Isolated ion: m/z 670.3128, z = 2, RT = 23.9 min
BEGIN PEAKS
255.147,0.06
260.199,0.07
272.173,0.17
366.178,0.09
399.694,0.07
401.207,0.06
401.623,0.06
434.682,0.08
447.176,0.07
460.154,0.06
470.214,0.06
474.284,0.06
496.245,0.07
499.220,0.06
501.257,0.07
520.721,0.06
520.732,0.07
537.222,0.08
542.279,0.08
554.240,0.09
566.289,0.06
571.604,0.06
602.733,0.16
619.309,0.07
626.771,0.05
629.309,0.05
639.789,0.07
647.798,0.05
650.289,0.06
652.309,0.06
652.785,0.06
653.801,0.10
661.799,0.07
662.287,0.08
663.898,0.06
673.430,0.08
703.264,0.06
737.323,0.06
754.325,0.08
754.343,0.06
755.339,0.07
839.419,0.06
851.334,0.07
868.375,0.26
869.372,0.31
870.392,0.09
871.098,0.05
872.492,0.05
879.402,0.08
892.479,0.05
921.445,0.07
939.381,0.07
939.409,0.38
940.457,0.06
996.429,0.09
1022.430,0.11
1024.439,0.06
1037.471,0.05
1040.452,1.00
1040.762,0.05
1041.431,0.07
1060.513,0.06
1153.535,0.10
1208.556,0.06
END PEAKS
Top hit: WLTANEEYTGR
Conf.: 0.99
PTMs: none
Elemental formula: C59H86N16O20
Monoisotopic mass: 1338.6204 Da
Matched intensity: 41%
Observed mass: 1338.611 Da
Ion assignments: 272.173 -> a2 | 401.207 -> b3 | 434.682 -> y7++ | 470.214 -> y8++ | 496.245 -> y4 | 520.732 -> y9++ | 661.799 -> parent-NH3++ | 754.343 -> y6 | 851.334 -> y7-NH3 | 868.375 -> y7 | 939.409 -> y8 | 1022.430 -> y9-H2O | 1040.452 -> y9 | 1153.535 -> y10

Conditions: Proteolytic enzyme: trypsin. Run on timsTOF Pro.